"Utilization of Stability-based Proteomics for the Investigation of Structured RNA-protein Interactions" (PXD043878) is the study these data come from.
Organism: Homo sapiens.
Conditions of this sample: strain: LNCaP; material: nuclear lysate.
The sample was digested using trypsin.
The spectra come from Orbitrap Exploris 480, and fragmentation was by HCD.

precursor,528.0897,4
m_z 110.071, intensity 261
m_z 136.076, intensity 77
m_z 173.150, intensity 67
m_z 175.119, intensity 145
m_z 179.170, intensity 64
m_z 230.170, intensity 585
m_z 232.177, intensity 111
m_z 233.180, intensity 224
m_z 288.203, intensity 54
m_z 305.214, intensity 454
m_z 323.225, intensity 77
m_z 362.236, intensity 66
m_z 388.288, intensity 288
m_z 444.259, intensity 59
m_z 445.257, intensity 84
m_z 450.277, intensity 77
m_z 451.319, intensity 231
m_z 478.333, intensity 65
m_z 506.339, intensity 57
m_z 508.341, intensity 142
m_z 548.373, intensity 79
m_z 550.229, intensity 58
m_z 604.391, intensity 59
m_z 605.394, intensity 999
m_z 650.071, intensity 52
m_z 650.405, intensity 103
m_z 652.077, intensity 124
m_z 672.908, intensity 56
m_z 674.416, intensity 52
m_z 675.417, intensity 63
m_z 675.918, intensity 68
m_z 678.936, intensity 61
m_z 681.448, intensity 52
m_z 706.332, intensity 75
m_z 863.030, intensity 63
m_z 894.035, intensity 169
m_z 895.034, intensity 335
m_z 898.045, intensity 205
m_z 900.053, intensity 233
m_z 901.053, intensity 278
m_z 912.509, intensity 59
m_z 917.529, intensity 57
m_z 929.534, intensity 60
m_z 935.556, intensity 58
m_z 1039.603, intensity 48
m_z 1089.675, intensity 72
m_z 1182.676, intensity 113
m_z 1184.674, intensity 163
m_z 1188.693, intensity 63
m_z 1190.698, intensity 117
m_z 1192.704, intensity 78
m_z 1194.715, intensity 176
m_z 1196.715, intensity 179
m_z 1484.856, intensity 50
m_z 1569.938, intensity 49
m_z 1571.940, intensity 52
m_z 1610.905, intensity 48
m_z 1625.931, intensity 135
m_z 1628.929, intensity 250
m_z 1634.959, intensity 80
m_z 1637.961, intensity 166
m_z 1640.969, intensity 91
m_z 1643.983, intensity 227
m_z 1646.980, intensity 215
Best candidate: (+304.21)-GK(+304.21)FMK(+304.21)PGK(+304.21)
Estimated probability: 99%
Modifications: a TMTpro tag on the N-terminus, a TMTpro tag on K2, a TMTpro tag on K5 and a TMTpro tag on K8 | Mass error: +0.5 ppm | Intensity explained: 21% | Cleavages seen: 4 of 7 | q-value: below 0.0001 | Protein: Large ribosomal subunit protein eL27 (RPL27, P61353) | Protein's organism: Homo sapiens
Interpreted peaks:
m_z 110.071, intensity 261, assignment ?
m_z 136.076, intensity 77, assignment ?
m_z 173.150, intensity 67, assignment ?
m_z 175.119, intensity 145, assignment ?
m_z 179.170, intensity 64, assignment ?
m_z 230.170, intensity 585, assignment ?
m_z 232.177, intensity 111, assignment ?
m_z 233.180, intensity 224, assignment ?
m_z 288.203, intensity 54, assignment ?
m_z 305.214, intensity 454, assignment tag ion
m_z 323.225, intensity 77, assignment ?
m_z 362.236, intensity 66, assignment b1
m_z 388.288, intensity 288, assignment ?
m_z 444.259, intensity 59, assignment ?
m_z 445.257, intensity 84, assignment ?
m_z 450.277, intensity 77, assignment ?
m_z 451.319, intensity 231, assignment y1
m_z 478.333, intensity 65, assignment ?
m_z 506.339, intensity 57, assignment ?
m_z 508.341, intensity 142, assignment y2
m_z 548.373, intensity 79, assignment ?
m_z 550.229, intensity 58, assignment ?
m_z 604.391, intensity 59, assignment ?
m_z 605.394, intensity 999, assignment y3
m_z 650.071, intensity 52, assignment ?
m_z 650.405, intensity 103, assignment ?
m_z 652.077, intensity 124, assignment ?
m_z 672.908, intensity 56, assignment ?
m_z 674.416, intensity 52, assignment ?
m_z 675.417, intensity 63, assignment ?
m_z 675.918, intensity 68, assignment ?
m_z 678.936, intensity 61, assignment ?
m_z 681.448, intensity 52, assignment ?
m_z 706.332, intensity 75, assignment ?
m_z 863.030, intensity 63, assignment ?
m_z 894.035, intensity 169, assignment ?
m_z 895.034, intensity 335, assignment ?
m_z 898.045, intensity 205, assignment ?
m_z 900.053, intensity 233, assignment ?
m_z 901.053, intensity 278, assignment ?
m_z 912.509, intensity 59, assignment ?
m_z 917.529, intensity 57, assignment ?
m_z 929.534, intensity 60, assignment ?
m_z 935.556, intensity 58, assignment ?
m_z 1039.603, intensity 48, assignment ?
m_z 1089.675, intensity 72, assignment ?
m_z 1182.676, intensity 113, assignment ?
m_z 1184.674, intensity 163, assignment ?
m_z 1188.693, intensity 63, assignment ?
m_z 1190.698, intensity 117, assignment ?
m_z 1192.704, intensity 78, assignment ?
m_z 1194.715, intensity 176, assignment ?
m_z 1196.715, intensity 179, assignment ?
m_z 1484.856, intensity 50, assignment ?
m_z 1569.938, intensity 49, assignment ?
m_z 1571.940, intensity 52, assignment ?
m_z 1610.905, intensity 48, assignment ?
m_z 1625.931, intensity 135, assignment ?
m_z 1628.929, intensity 250, assignment ?
m_z 1634.959, intensity 80, assignment ?
m_z 1637.961, intensity 166, assignment ?
m_z 1640.969, intensity 91, assignment ?
m_z 1643.983, intensity 227, assignment ?
m_z 1646.980, intensity 215, assignment ?